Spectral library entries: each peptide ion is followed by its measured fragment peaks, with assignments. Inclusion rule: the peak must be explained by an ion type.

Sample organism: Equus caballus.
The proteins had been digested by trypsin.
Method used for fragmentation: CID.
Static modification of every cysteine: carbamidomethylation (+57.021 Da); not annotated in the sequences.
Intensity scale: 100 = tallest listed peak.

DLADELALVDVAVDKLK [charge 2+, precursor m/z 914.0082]
88.038 40% [a1]
130.087 66% [y1-NH3]
201.123 72% [a2]
328.186 42% [internal LVD]
370.277 29% [y3-H2O]
415.179 50% [b4]
503.309 31% [y4]
544.224 100% [b5]
657.305 21% [b6]
673.423 37% [y6]
728.342 96% [b7]
772.489 78% [y7]
887.513 63% [y8]
905.481 54% [precursor-NH3++]
986.579 56% [y9]
1099.674 89% [y10]
1170.690 93% [y11]
1324.686 26% [b13]
ID confidence: very strong